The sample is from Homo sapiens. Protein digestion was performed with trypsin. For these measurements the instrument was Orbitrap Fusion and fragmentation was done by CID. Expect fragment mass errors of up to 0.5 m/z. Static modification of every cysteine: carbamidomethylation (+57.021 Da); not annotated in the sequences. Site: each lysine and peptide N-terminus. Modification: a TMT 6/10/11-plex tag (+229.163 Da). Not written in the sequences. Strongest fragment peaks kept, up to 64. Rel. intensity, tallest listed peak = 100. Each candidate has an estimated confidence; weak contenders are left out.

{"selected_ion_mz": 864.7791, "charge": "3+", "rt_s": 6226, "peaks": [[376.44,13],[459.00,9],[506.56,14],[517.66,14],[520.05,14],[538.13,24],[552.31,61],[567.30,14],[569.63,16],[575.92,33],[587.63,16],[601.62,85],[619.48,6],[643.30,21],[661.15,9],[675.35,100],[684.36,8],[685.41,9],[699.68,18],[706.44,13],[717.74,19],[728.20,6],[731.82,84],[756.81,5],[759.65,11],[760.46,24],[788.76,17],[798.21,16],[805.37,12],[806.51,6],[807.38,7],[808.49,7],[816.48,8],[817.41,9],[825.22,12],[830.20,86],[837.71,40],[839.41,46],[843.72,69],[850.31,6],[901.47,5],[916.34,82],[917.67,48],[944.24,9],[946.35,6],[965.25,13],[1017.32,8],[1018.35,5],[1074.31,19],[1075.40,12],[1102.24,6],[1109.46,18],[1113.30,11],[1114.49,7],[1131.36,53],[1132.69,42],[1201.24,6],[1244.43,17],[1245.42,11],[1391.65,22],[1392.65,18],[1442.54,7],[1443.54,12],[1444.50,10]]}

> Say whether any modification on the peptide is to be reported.
Yes. Modification entry: oxidation on M1.

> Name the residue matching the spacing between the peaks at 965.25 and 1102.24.
Subtraction gives 136.99, which matches the residue mass of histidine (H) (137.06).

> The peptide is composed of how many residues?
19 residues long.

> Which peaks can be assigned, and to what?
916.34 -> y6, 1017.32 -> y7 +T, 1074.31 -> y8 +G, 1131.36 -> y9 +G, 1244.43 -> y10 +I, 1391.65 -> y11 +F, 965.25 -> b6, 1102.24 -> b7 +H, 1201.24 -> b8 +V, 601.62 -> b8++, 731.82 -> b10++ +FI, 759.65 -> b11++ +G, 788.76 -> b12++ +G, 944.24 -> b15++ +TPL, 1109.46 -> b18++ +SQD, 1443.54 -> b10-H2O, 805.37 -> b5 or y13-H2O++, 1018.35 -> y7 isotope, 1075.40 -> y8 isotope, 1245.42 -> y10 isotope, 1392.65 -> y11 isotope, 1444.50 -> b10-H2O isotope

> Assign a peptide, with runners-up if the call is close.
1) M[Oxidation]EGLECHVFIGGTPLSQDK [99%]

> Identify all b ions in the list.
b6, b7, b8, b10, b11, b12, b15 and b18.

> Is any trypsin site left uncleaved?
Zero.